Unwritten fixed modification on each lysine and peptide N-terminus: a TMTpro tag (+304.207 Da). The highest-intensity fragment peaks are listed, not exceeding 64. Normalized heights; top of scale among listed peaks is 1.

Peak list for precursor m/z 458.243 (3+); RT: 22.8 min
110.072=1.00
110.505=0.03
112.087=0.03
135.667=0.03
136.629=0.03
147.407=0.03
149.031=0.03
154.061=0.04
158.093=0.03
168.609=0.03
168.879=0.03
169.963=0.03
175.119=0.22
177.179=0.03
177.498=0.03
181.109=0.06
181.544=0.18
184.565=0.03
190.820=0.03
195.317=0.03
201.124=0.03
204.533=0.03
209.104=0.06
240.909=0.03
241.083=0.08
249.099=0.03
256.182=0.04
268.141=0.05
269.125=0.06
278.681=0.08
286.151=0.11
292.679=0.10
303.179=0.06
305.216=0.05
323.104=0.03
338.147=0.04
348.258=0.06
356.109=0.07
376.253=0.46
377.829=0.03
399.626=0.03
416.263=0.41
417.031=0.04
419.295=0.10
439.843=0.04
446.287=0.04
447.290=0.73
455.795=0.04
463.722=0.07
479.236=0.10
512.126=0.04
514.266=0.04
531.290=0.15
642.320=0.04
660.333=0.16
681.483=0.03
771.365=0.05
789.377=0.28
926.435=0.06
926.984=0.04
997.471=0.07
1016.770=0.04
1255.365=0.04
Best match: AAHEEDLQR, probability 99%
Calculated monoisotopic mass: 1371.7067 Da | Cleavages seen: 8 of 8 | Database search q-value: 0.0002 | Taxon: Mus musculus
Interpreted peaks:
175.119  y1 +R
303.179  y2 +Q
416.263  y3 +L
531.290  y4 +D
660.333  y5 +E
789.377  y6 +E
926.435  y7 +H
463.722  y7++
997.471  y8 +A
376.253  b1 +A
447.290  b2 +A
292.679  b3++ +H
479.236  b6++ +EED
158.093  y1-NH3
286.151  y2-NH3
514.266  y4-NH3
642.320  y5-H2O
771.365  y6-H2O
348.258  a1
419.295  a2
181.109  internal AH-CO
209.104  internal AH
338.147  internal AHE
110.072  imm(H)
112.087  imm(R-NH3)
305.216  tag ion

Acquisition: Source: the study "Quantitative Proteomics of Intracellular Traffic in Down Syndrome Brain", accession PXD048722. This one is from Mus musculus. Experimental condition: strain: Ts65Dn x B6C3F1 offspring; material: cerebral cortex synaptic fraction; extract: Triton-insoluble synaptic fraction. The enzyme used for digestion was trypsin. The experiment used Orbitrap Fusion as its mass spectrometer.